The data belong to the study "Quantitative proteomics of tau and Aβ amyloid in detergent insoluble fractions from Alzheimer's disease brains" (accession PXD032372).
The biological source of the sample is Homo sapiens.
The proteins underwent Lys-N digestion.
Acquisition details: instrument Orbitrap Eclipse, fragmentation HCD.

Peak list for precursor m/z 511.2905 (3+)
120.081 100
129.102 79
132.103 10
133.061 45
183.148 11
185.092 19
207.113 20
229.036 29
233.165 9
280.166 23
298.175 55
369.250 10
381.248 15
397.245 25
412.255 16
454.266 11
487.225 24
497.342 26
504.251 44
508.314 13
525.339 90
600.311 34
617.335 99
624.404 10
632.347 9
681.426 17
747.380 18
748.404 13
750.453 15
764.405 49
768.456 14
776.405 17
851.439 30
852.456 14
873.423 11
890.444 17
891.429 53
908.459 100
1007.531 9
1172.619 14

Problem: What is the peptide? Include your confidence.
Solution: KVPSLVGSFIRSQN
Est. probability: 99%

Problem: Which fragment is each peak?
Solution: 908.459 = y8 | 120.081 = Imm-F | 617.335 = y5 | 525.339 = b5 | 298.175 = int(PSL) | 891.429 = y8-17 | 764.405 = y6 | 133.061 = y1 | 504.251 = y4 | 600.311 = y5-17 | 851.439 = y7 | 497.342 = a5 | 397.245 = int(VPSL) | 487.225 = y4-17 | 280.166 = int(PSL-18) | 185.092 = int(PS) | 747.380 = y6-17 | 681.426 = b7 | 890.444 = y8-18 | 412.255 = b4 | 750.453 = b8-18 | 768.456 = b8 | 508.314 = b5-17 | 454.266 = int(PSLVG) | 624.404 = b6 | 1007.531 = y9

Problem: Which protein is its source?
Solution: Glutathione S-transferase omega-1 (GSTO1, P78417), residues 122 to 135.

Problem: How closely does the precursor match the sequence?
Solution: Theoretical m/z 511.2912; mass error -1.4 ppm.